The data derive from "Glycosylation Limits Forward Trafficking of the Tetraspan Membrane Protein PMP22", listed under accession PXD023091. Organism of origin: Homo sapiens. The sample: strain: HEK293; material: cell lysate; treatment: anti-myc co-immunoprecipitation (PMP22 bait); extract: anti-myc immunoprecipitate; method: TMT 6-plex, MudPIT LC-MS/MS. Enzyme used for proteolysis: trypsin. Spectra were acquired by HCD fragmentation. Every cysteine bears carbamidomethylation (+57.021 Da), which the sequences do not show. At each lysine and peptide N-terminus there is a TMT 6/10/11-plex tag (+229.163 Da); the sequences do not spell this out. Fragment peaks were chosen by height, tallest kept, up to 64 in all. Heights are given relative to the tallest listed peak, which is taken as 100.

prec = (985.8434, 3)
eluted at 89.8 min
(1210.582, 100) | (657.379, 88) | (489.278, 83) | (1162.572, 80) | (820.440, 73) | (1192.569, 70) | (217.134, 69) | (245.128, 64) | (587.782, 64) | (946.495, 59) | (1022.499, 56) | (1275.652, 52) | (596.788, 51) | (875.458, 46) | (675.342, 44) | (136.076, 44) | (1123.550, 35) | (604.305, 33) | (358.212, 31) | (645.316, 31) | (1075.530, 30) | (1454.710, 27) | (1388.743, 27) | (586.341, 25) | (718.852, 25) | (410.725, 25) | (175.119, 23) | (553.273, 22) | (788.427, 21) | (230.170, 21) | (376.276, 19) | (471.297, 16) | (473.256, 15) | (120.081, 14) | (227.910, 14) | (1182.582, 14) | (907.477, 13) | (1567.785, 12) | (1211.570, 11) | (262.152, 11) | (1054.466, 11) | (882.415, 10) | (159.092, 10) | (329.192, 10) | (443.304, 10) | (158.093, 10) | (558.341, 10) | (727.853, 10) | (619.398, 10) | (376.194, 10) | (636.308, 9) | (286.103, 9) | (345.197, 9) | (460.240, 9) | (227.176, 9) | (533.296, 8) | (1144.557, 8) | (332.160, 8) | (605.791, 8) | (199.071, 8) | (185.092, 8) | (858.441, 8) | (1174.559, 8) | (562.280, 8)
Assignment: DQIAYSDTSPFLILSEASLADLNSR (confident)
Matched intensity: 77%
Backbone bonds with an ion: 23 of 24
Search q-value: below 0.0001
Protein match: Mitochondrial amidoxime-reducing component 1 (MTARC1, Q5VT66)
Location: 203-227
Species: Homo sapiens
Order not shown by the fragments: P10-F11
Peak annotations: y1 at 175.119, y2 at 262.152, y3 at 376.194, y4 at 489.278, y5 at 604.305, y6 at 675.342, y7 at 788.427, y8 at 875.458, y9 at 946.495, y10 at 1075.530, y11 at 1162.572, y12 at 1275.652, y13 at 1388.743, b1 at 345.197, b2 at 473.256, b3 at 586.341, b4 at 657.379, b5 at 820.440, b6 at 907.477, b7 at 1022.499, b8 at 1123.550, b9 at 1210.582, b11 at 1454.710, b12 at 1567.785, y1-17 at 158.093, y8-17 at 858.441, y11-18 at 1144.557, b9-18 at 1192.569, a3 at 558.341, a9 at 1182.582, internal SP at 185.092, internal PF-28 at 217.134, internal LI at 227.176, internal PF at 245.128, internal SPF at 332.160, internal PFL at 358.212, internal PFLI at 471.297, Imm-F at 120.081, Imm-Y at 136.076, intact tag at 230.170